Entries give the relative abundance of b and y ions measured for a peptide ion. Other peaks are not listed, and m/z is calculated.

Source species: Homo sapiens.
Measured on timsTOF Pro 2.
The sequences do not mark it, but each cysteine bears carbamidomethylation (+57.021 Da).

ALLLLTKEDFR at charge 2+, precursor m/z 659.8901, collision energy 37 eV
298.213 54 b3+; 322.187 100 y2+; 411.297 37 b4+; 524.381 31 b5+; 795.400 17 y6+; 908.484 34 y7+

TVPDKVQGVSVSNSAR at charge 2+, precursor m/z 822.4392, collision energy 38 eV
633.331 59 y6+; 640.366 67 b6+; 768.425 28 b7+; 876.453 100 y9+; 1103.580 87 y11+; 1110.615 31 b11+

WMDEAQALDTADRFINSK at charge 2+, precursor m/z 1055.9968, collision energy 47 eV
348.188 96 y3+; 433.154 37 b3+; 633.234 41 b5+; 832.329 100 b7+; 1051.553 93 y9+; 1060.440 81 b9+;
1279.664 100 y11+; 1347.552 37 b12+; 1350.701 85 y12+; 1478.760 85 y13+